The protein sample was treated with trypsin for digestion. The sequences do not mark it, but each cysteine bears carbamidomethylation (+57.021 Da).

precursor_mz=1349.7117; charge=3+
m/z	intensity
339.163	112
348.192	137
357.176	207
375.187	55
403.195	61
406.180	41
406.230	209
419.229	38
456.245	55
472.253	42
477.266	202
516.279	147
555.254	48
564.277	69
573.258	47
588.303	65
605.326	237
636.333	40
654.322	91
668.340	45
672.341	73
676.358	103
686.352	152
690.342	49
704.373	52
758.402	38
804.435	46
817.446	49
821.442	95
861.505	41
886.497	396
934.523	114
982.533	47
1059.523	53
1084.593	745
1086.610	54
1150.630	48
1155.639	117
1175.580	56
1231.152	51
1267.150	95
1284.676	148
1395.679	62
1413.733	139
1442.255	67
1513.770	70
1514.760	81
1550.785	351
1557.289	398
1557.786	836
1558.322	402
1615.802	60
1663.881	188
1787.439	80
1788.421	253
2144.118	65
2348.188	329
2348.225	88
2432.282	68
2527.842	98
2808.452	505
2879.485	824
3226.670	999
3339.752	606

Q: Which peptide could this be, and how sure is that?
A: {"VSTSVSFLISFALYAIGFGYFLLHEEAPTPLAQAGTTK": 0.99}

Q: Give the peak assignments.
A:
348.192  int. SFL
357.176  b4-H2O
375.187  b4
406.230  y4
419.229  int. ISFA
456.245  b5-H2O
477.266  y5
588.303  y6-NH3
605.326  y6
676.358  y7
690.342  b7-H2O
821.442  b8
886.497  y9
934.523  b9
1084.593  y11
1150.630  b11-H2O
1155.639  y12
1231.152  y23++
1284.676  y13
1413.733  y14
1513.770  y28++
1550.785  y15
1557.289  y29++
1557.786  y29++ iso1
1663.881  y16
1787.439  y33++
2144.118  y20
2348.188  y22
2808.452  y26
2879.485  y27
3226.670  y30
3339.752  y31

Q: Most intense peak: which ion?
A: Ion y30 is the peak at m/z 3226.670: the last 30 residues (ISFALYAIGFGYFLLHEEAPTPLAQAGTTK), charge 1+.

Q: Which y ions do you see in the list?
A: y4, y5, y6, y7, y9, y11, y12, y13, y14, y15, y16, y20, y22, y23, y26, y27, y28, y29, y30, y31 and y33.

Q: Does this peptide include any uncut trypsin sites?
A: Missed cleavages: none.